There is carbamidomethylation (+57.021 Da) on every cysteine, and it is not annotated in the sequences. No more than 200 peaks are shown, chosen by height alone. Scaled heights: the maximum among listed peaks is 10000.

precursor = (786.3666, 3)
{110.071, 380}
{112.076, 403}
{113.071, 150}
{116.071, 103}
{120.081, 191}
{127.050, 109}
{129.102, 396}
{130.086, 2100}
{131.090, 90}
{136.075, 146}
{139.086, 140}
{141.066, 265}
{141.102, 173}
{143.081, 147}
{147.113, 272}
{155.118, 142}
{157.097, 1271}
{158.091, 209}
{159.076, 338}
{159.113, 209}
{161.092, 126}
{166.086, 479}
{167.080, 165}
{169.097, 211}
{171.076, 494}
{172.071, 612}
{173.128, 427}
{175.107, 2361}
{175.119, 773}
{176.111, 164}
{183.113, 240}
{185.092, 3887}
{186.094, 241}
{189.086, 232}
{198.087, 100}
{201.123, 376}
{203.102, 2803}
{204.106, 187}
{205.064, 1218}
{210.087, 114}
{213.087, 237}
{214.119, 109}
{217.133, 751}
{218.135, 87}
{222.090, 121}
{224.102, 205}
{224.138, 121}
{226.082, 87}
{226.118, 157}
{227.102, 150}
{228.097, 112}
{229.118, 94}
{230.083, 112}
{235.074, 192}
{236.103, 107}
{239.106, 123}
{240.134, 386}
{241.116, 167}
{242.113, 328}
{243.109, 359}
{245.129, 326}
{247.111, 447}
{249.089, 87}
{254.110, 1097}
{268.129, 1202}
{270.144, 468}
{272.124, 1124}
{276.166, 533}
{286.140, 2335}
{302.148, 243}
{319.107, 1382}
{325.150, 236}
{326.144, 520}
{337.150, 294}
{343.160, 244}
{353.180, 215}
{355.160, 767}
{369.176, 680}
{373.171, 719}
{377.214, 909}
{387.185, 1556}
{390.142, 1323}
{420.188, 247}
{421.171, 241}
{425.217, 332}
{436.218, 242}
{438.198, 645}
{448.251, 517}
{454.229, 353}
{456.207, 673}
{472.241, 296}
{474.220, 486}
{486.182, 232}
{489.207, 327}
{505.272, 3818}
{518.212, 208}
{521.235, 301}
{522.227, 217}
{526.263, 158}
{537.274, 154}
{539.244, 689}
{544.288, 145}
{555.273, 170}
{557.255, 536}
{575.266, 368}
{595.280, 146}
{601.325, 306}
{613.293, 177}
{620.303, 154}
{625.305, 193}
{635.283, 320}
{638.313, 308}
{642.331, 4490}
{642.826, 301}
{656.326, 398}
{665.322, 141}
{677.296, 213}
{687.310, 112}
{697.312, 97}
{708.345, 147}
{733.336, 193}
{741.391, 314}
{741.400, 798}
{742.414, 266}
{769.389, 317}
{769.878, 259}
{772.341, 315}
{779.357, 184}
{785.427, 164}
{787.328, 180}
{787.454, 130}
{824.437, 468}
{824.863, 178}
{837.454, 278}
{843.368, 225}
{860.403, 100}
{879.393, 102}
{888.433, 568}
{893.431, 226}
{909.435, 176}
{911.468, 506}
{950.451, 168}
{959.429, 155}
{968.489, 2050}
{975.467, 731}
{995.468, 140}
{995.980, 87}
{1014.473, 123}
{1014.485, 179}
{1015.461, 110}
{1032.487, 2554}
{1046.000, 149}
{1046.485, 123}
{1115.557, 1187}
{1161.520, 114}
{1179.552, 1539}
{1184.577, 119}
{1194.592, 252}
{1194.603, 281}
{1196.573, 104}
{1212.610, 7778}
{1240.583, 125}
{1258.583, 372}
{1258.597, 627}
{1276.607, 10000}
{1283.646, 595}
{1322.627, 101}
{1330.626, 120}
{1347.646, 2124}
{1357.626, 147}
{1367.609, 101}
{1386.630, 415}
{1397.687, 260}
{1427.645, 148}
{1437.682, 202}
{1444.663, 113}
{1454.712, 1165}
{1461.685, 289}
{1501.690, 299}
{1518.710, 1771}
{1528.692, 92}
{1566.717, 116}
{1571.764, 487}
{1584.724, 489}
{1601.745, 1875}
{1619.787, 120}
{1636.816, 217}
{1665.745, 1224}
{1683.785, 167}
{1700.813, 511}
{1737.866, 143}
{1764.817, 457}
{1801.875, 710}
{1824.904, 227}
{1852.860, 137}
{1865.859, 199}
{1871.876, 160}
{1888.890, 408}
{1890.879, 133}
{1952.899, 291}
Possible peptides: {"TTTTSTVM[Oxidation]GNAPFGSM[Oxidation]VHGATTR": 0.99}
Modified residues: oxidation on M8 and oxidation on M16 | Chemical formula: C96H157N29O36S2 | Share of listed intensity explained: 68% | Bond coverage: 20 of 22 | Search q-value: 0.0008 | Observed mass: 2356.078 Da | Stretches of unproven order: none
Fragment ions: 175.12 is y1 | 276.17 is y2 | 377.21 is y3 | 448.25 is y4 | 505.27 is y5 | 642.33 is y6 | 741.40 is y7 | 888.43 is y8 | 975.47 is y9 | 1032.49 is y10 | 1179.55 is y11 | 1276.61 is y12 | 1347.65 is y13 | 1461.69 is y14 | 1518.71 is y15 | 1665.75 is y16 | 1764.82 is y17 | 1865.86 is y18 | 1952.90 is y19 | 203.10 is b2 | 158.09 is y1-NH3 | 625.31 is y6-NH3 | 824.44 is y8-CH4SO | 911.47 is y9-CH4SO | 968.49 is y10-CH4SO | 1014.47 is y10-H2O | 1015.46 is y10-NH3 | 1115.56 is y11-CH4SO | 1212.61 is y12-CH4SO | 1258.60 is y12-H2O | 1283.65 is y13-CH4SO | 1330.63 is y13-NH3 | 665.32 is y13-H2O++ | 1397.69 is y14-CH4SO | 1444.66 is y14-NH3 | 1454.71 is y15-CH4SO | 1501.69 is y15-NH3 | 1601.75 is y16-CH4SO | 824.86 is y16-NH3++ | 1700.81 is y17-CH4SO | 1888.89 is y19-CH4SO | 185.09 is b2-H2O | 286.14 is b3-H2O | 387.19 is b4-H2O | 474.22 is b5-H2O | 575.27 is b6-H2O | 175.11 is a2 | 141.10 is int(AP-CO) | 161.09 is int(TS-CO) | 169.10 is int(AP) | 171.08 is int(TS-H2O) | 172.07 is int(GN) | 173.13 is int(TV-CO) | 183.11 is int(TV-H2O) | 189.09 is int(TS) | 201.12 is int(TV) | 205.06 is int(M[Oxidation]G) | 217.13 is int(PF-CO) | 235.07 is int(SM[Oxidation]) | 243.11 is int(GNA) | 245.13 is int(PF) | 247.11 is int(VM[Oxidation]) | 302.15 is int(PFG) | 319.11 is int(M[Oxidation]GN) | 390.14 is int(M[Oxidation]GNA) | 635.28 is int(PFGSM[Oxidation]V) | 110.07 is Imm-H | 120.08 is Imm-F | 176.11 is a2 iso1 | 186.09 is b2-H2O iso1 | 204.11 is b2 iso1 | 218.14 is int(PF-CO) iso1

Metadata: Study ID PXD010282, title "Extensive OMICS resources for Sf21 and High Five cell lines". The study's record names Spodoptera frugiperda and Trichoplusia ni. Experimental condition: strain: Sf21; material: cells; extract: tryptic peptides, high pH reversed-phase prefractionated; method: MaxQuant Andromeda peak list, HCD FTMS. Protease: trypsin. Fragment m/z values are singly charged equivalents where a charge could be assigned, and as recorded otherwise.